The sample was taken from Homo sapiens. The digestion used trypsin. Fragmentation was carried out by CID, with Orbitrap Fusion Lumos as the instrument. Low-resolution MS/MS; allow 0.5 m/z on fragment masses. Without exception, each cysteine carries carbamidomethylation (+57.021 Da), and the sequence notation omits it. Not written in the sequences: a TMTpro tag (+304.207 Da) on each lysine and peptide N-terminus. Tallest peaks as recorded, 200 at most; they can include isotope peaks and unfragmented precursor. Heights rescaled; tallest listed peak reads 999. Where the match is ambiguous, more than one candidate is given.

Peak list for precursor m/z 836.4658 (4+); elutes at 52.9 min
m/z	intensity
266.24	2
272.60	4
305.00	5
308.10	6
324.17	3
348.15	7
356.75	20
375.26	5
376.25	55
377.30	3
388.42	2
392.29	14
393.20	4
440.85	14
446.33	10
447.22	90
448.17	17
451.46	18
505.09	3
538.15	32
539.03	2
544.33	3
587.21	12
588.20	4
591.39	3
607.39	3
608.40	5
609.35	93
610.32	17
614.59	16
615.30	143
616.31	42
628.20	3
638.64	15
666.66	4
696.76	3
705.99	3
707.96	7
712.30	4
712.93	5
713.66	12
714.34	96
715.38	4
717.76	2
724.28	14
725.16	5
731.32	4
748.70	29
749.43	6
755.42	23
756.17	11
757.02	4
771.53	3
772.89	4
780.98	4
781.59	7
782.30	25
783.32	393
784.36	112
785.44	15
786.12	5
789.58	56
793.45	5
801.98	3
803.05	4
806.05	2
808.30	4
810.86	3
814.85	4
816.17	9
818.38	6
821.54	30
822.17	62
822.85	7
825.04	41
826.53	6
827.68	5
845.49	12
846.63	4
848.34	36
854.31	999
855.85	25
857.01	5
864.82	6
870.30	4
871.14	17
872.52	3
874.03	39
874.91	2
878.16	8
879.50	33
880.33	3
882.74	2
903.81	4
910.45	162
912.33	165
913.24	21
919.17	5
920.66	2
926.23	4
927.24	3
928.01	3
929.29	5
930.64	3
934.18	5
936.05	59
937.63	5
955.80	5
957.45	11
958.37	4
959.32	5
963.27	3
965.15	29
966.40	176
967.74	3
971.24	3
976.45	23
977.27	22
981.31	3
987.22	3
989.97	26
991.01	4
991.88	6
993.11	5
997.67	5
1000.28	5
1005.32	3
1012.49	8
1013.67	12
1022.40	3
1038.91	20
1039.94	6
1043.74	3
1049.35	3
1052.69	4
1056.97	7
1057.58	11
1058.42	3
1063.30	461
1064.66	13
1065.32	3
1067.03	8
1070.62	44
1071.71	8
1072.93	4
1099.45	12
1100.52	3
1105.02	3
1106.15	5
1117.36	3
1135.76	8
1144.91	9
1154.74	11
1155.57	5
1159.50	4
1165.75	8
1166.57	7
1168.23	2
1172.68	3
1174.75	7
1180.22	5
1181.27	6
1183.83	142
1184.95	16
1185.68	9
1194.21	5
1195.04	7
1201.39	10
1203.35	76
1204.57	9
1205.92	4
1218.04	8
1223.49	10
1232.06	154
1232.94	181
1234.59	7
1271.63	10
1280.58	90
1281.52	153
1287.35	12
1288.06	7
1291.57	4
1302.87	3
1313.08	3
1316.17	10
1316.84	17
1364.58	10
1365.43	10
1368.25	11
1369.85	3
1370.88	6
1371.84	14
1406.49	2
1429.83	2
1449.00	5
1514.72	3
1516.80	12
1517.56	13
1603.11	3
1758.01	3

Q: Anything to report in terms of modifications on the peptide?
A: Negative.

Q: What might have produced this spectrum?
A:
1. AAPAPAPPPEPERPKEVEFDASK | confident, 99%

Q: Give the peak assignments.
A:
y2	538.15
y3	609.35
y10^2	879.50
y13^2	1070.62
y13^3	714.34
y15^2	1183.83
y15^3	789.58
y16^2	1232.06
y17^2	1280.58
y17^3	854.31
y19^3	910.45
y21^3	966.40
y22^3	989.97
b1	376.25
b2	447.22
b4	615.30
b6	783.32
b16^3	748.70
b18^3	825.04
b20^3	912.33
a6	755.42
b1 isotope	377.30
b2 isotope	448.17
y2 isotope	539.03
y3 isotope	610.32
b4 isotope	616.31
b6 isotope	784.36

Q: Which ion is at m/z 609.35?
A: The identity of the m/z 609.35 peak is y3: the last 3 residues (ASK), charge 1+.